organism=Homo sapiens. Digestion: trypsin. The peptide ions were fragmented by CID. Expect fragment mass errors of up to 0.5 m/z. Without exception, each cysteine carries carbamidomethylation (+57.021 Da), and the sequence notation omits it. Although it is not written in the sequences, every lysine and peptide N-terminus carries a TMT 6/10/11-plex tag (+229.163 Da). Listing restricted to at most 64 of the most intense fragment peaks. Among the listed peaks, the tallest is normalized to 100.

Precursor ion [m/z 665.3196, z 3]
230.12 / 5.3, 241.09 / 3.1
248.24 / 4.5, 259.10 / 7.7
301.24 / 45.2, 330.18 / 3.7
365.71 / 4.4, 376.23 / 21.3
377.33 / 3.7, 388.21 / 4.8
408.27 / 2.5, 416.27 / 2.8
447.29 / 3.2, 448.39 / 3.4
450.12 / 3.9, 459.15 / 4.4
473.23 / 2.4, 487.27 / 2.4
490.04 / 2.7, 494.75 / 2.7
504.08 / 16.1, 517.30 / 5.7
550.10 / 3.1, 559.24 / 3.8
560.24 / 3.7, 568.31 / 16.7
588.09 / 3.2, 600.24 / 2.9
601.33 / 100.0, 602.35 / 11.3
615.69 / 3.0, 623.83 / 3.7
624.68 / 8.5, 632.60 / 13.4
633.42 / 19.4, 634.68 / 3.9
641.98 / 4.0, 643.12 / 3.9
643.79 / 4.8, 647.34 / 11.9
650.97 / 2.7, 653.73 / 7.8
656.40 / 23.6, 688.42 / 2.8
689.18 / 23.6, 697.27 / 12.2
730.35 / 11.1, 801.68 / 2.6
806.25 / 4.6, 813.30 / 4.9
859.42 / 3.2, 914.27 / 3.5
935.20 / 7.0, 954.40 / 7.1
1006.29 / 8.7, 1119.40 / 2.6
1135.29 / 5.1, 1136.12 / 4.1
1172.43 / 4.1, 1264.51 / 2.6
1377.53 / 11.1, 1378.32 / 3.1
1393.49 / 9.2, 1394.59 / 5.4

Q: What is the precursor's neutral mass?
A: 1992.937 Da, which is the difference m/z − 1.00728 multiplied by 3.

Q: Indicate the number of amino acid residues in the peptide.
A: The peptide has 13 residues.

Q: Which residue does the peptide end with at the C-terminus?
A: Lysine (K)

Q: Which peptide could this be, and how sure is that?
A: QDM[+15.9949]GEEAEEEPQK [confident]

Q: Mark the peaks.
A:
ion	m/z
y1	376.23
y3	601.33
y3++	301.24
y4	730.35
y4++	365.71
y5	859.42
b2	473.23
b5	806.25
b6	935.20
b7	1006.29
b8	1135.29
b8++	568.31
b9	1264.51
b9++	632.60
b10	1393.49
b10++	697.27
y2-NH3	487.27
a1	330.18
y2 or b7++	504.08
y1 M+1	377.33
y3 M+1	602.35
b8 M+1	1136.12
b10 M+1	1394.59

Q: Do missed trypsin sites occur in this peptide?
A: No missed sites.

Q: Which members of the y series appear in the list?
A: y1, y3, y4 and y5.

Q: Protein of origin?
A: Band 4.1-like protein 2 (EPB41L2, O43491), residues 836 to 848.